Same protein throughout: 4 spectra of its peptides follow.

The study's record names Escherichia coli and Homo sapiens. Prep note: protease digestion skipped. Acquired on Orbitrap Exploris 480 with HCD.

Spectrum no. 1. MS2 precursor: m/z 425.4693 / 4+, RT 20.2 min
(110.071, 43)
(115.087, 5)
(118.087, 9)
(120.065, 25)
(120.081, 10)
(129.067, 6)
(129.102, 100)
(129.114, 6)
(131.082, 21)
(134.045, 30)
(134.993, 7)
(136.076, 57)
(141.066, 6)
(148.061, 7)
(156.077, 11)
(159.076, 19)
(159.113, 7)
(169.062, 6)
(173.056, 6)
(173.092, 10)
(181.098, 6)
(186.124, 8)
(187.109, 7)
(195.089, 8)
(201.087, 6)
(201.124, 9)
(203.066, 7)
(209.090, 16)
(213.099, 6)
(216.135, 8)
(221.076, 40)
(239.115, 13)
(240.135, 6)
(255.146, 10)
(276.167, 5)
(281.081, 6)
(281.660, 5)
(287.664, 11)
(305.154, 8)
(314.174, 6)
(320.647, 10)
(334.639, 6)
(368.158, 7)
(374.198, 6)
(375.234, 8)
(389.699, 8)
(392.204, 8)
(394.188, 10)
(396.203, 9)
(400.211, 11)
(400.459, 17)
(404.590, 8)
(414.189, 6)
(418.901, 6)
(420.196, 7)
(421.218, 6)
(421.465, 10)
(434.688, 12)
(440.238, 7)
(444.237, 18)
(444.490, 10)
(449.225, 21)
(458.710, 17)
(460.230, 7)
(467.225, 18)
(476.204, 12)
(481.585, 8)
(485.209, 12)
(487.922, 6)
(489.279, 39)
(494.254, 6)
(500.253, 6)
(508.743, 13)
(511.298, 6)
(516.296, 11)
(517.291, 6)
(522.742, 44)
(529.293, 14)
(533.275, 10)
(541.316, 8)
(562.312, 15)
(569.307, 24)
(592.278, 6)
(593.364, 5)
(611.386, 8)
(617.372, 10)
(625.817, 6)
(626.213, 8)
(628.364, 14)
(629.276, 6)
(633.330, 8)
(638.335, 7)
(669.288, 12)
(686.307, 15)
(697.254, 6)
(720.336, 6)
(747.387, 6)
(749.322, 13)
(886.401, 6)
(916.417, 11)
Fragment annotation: y1 = 120.065, y2 = 276.167, y3 = 375.234, y4 = 489.279, y5 = 617.372, y9++ = 516.296, y13+++ = 533.275, y13++++ = 400.211, b2 = 239.115, b3 = 368.158, b5++ = 334.639, b7++ = 434.688, b8++ = 485.209, b8-H2O++ = 476.204, precursor-NH3++++ = 421.218, immonium H = 110.071, immonium R = 129.114, immonium Y = 136.076, y13++++ 13C = 400.459, precursor-NH3++++ 13C = 421.465
Putative peptide: THEYHAETIKNVRT [0.99]
Probably co-isolated: QGGDGDGGALGHHV [z=3] - y1 = 118.087, y2 = 255.146, y3 = 392.204, y4 = 449.225, y5 = 562.312, y8 = 747.387

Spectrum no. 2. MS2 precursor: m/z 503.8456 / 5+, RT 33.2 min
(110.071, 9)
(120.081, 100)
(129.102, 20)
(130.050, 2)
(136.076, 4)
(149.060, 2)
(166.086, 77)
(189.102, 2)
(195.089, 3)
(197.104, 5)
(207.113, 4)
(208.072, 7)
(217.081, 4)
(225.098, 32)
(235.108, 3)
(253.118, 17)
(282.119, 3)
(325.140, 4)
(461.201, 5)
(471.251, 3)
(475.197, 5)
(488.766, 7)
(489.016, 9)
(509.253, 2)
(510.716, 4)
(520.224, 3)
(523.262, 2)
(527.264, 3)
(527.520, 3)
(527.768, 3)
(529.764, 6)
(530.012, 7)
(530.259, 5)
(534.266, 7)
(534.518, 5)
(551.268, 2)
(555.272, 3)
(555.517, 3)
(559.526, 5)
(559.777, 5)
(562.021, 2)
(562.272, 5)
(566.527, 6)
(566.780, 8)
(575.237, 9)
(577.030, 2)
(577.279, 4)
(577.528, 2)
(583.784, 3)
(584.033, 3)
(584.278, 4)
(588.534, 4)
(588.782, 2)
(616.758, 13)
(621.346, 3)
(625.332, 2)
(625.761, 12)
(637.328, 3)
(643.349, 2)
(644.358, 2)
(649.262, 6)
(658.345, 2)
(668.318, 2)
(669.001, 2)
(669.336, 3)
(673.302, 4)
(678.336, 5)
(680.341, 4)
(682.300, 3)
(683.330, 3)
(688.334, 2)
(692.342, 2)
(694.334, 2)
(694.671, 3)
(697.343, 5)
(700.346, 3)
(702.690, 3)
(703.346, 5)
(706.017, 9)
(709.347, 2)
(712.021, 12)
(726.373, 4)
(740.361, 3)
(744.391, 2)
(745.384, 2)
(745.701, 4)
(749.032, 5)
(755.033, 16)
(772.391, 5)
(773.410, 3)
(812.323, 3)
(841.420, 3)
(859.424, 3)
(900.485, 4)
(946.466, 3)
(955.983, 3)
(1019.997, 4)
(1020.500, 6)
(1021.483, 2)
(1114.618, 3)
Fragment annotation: y1 = 166.086, y2 = 253.118, b2 = 225.098, b3 = 282.119, b5 = 520.224, b6 = 649.262, b6++ = 325.140, b7 = 812.323, b8++ = 475.197, b9++ = 510.716, b10++ = 575.237, b11++ = 625.761, b12++ = 682.300, b18+++ = 678.336, b19+++ = 712.021, b20+++ = 755.033, y2-H2O = 235.108, b11-H2O++ = 616.758, b12-H2O++ = 673.302, a2 = 197.104, int HG = 195.089, int ES = 217.081, immonium H = 110.071, immonium F = 120.081, immonium Y = 136.076
Putative peptide: SHGTHEYHAETIKNVRTATESF [0.99]

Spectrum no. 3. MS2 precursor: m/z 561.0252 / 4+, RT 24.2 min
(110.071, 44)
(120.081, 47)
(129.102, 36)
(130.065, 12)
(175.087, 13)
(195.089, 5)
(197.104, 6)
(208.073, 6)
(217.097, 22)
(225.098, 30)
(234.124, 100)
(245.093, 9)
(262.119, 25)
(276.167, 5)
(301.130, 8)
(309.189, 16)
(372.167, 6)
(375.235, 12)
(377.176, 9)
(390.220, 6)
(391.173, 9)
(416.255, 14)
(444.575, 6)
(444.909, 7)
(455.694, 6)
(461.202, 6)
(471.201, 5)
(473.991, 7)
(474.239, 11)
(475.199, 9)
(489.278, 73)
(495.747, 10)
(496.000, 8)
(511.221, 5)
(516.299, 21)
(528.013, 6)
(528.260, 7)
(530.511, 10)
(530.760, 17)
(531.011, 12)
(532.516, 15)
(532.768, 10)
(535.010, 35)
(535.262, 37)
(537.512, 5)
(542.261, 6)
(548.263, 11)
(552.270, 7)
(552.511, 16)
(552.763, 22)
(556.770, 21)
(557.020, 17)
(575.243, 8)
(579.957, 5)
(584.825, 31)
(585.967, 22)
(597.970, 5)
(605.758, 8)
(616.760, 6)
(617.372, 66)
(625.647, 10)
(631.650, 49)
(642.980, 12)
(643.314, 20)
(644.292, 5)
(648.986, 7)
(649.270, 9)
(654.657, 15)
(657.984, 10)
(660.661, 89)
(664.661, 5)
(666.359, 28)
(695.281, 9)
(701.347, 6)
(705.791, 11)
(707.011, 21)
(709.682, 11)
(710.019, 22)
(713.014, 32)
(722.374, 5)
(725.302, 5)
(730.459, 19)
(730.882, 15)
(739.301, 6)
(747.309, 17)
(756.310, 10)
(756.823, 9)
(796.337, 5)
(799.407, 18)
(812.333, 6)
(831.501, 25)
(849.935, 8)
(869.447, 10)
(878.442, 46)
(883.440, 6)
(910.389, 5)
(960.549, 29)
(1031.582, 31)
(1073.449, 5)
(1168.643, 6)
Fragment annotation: y2 = 276.167, y3 = 375.235, y4 = 489.278, y5 = 617.372, y5++ = 309.189, y6 = 730.459, y7 = 831.501, y7++ = 416.255, y8 = 960.549, y9 = 1031.582, y9++ = 516.299, y10 = 1168.643, y10++ = 584.825, y10+++ = 390.220, y11++ = 666.359, y11+++ = 444.575, y12++ = 730.882, y13++ = 799.407, y14++ = 849.935, y15++ = 878.442, y15+++ = 585.967, y16+++ = 631.650, y16++++ = 473.991, y17+++ = 660.661, y17++++ = 495.747, y18+++ = 709.682, y18++++ = 532.516, b2 = 262.119, b7++ = 391.173, b8 = 910.389, b8++ = 455.694, b9 = 1073.449, b10++ = 605.758, b12++ = 705.791, b13++ = 756.310, y12-NH3++ = 722.374, y15-H2O++ = 869.447, b2-NH3 = 245.093, b13-H2O++ = 747.309, a2 = 234.124, precursor-NH3++++ = 556.770, int HG = 195.089, int SH-CO = 197.104, int SH = 225.098, int YH = 301.130, int FSH = 372.167, immonium H = 110.071, immonium F = 120.081, y11+++ 13C = 444.909, y16++++ 13C = 474.239, y17++++ 13C = 496.000, y18++++ 13C = 532.768, precursor-NH3++++ 13C = 557.020, y18+++ 13C = 710.019
Putative peptide: NFSHGTHEYHAETIKNVRT [0.99]

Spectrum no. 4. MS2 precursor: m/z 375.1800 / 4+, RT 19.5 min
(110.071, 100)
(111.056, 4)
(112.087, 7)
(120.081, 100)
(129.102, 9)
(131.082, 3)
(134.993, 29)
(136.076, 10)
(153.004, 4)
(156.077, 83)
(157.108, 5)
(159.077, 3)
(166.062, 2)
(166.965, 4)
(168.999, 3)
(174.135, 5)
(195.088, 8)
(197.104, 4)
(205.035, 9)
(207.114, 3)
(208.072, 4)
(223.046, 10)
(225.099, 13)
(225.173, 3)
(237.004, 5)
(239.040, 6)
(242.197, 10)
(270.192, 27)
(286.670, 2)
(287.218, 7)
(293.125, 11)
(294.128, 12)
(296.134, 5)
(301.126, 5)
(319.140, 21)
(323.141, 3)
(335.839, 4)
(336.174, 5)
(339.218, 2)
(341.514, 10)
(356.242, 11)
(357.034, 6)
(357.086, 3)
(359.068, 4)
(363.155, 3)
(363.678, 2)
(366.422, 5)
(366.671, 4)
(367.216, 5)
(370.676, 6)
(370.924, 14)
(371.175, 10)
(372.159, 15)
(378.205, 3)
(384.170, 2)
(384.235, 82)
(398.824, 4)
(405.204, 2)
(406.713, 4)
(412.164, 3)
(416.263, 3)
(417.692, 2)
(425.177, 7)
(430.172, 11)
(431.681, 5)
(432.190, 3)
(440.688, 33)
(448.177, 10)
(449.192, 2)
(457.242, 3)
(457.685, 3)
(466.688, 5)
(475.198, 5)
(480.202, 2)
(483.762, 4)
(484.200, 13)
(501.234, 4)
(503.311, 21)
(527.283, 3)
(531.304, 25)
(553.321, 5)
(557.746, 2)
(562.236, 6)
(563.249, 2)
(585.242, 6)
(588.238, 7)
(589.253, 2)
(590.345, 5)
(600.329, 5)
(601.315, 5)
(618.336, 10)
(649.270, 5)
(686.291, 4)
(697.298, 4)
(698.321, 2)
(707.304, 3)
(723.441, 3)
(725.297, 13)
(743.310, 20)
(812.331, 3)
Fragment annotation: y1 = 156.077, y2 = 319.140, y4 = 585.242, y4++ = 293.125, y5 = 686.291, y6 = 743.310, y6++ = 372.159, y7++ = 440.688, y7+++ = 294.128, y8++ = 484.200, y8+++ = 323.141, b2 = 270.192, b3 = 384.235, b4 = 531.304, b5 = 618.336, b6++ = 378.205, b7++ = 406.713, y3-H2O = 430.172, y6-H2O = 725.297, y6-H2O++ = 363.155, y7-H2O++ = 431.681, y8-H2O++ = 475.198, b5-H2O = 600.329, b5-NH3 = 601.315, a2 = 242.197, a3 = 356.242, a4 = 503.311, a5 = 590.345, precursor-H2O++++ = 370.676, precursor-NH3++++ = 370.924, int GT-CO = 131.082, int GT = 159.077, int HG = 195.088, int SH-CO = 197.104, int SH = 225.099, int HGT = 296.134, int GTHE = 425.177, immonium H = 110.071, immonium R-NH3 = 112.087, immonium F = 120.081, immonium Y = 136.076, precursor-NH3++++ 13C = 371.175
Putative peptide: RLNFSHGTHEYH [0.99]

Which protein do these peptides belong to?
Pyruvate kinase PKM (PKM, P14618, Homo sapiens).

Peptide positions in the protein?
RLNFSHGTHEYH (73-84), NFSHGTHEYHAETIKNVRT (75-93), SHGTHEYHAETIKNVRTATESF (77-98), THEYHAETIKNVRT (80-93).

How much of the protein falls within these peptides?
The peptides include 26 of the 531 residues of the protein (5%).